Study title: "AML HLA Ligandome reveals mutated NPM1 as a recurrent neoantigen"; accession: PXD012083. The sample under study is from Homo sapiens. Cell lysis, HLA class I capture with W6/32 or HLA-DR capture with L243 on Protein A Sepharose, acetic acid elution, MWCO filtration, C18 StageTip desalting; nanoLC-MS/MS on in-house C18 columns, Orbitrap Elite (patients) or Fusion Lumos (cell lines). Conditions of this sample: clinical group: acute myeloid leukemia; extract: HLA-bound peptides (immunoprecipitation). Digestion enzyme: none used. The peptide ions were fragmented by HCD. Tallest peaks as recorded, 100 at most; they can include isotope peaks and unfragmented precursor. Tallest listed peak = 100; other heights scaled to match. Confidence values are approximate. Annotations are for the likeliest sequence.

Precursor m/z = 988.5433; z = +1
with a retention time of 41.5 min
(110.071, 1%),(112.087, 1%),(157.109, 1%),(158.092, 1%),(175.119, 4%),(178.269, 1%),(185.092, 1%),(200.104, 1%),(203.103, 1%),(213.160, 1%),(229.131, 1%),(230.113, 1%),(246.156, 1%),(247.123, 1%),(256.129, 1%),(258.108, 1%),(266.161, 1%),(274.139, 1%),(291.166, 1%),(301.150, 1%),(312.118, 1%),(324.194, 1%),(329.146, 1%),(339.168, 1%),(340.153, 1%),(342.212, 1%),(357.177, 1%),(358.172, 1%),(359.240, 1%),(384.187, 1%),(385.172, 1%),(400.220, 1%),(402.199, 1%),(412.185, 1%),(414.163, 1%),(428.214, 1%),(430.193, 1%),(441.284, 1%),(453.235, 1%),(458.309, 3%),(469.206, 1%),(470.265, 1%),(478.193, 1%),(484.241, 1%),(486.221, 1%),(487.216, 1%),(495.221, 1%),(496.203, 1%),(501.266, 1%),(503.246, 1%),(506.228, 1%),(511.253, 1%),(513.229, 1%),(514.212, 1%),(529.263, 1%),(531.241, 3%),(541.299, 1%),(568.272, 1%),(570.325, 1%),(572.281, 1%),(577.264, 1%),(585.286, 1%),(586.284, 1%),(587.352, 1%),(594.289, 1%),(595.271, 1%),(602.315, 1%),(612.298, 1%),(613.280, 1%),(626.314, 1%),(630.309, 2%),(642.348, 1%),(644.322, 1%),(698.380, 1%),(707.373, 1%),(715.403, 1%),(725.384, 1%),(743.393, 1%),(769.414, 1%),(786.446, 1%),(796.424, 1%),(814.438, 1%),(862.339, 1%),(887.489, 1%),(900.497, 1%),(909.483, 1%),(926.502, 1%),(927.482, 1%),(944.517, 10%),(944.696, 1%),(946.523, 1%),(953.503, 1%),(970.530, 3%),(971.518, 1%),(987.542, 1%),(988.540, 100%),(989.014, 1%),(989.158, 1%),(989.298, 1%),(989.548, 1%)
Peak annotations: y1 at 175.119; y2 at 246.156; y3 at 359.240; y4 at 458.309; y5 at 587.352; y6 at 715.403; y7 at 786.446; y8 at 887.489; b2 at 203.103; b3 at 274.139; b4 at 402.199; b5 at 531.241; b6 at 630.309; b7 at 743.393; b8 at 814.438; y1-H2O at 157.109; y4-NH3 at 441.284; y5-NH3 at 570.325; y6-NH3 at 698.380; y7-NH3 at 769.414; b4-H2O at 384.187; b4-NH3 at 385.172; b5-H2O at 513.229; b5-NH3 at 514.212; b6-H2O at 612.298; b6-NH3 at 613.280; b7-H2O at 725.384; b8-H2O at 796.424; a5 at 503.246; a6 at 602.315; precursor-H2O at 970.530; precursor-NH3 at 971.518; precursor at 988.540; int AQ at 200.104; int VL at 213.160; int QE-CO at 230.113; int QE at 258.108; int TAQ at 301.150; int AQE at 329.146; int QEV-H2O at 339.168; int QEV at 357.177; int AQEV at 428.214; int TAQE at 430.193; int QEVL at 470.265; immonium R-NH3 at 112.087
Peptide: TTAQEVLAR
Confidence: confident, 99%
Mods: none | Error: +1.1 ppm | Cleavages seen: 8 of 8 | Protein: DNA replication factor Cdt1 (CDT1, Q9H211) | Organism: Homo sapiens | Neutral mass: 987.536 Da | Stretches of unproven order: none